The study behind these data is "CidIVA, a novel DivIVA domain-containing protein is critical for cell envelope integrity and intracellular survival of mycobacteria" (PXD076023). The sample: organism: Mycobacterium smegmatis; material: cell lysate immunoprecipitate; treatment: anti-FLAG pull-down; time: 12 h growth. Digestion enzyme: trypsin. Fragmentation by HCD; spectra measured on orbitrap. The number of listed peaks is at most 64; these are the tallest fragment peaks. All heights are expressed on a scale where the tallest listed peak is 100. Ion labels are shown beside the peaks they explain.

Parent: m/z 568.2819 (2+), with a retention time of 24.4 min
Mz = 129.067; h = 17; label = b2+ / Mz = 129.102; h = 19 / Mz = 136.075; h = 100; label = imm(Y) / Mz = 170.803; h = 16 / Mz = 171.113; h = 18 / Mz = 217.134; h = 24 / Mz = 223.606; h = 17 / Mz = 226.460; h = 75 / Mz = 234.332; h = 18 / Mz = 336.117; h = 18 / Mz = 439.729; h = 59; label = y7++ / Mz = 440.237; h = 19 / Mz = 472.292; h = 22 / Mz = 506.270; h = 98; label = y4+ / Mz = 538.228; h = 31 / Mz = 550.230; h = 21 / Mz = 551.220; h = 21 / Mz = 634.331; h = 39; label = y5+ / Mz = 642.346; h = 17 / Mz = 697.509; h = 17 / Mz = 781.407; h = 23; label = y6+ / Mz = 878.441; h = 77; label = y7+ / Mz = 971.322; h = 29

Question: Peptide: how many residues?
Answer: Its length is 10 residues.

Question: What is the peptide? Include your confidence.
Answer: AGEPFQPYAR (0.99)

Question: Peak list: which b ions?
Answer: b2.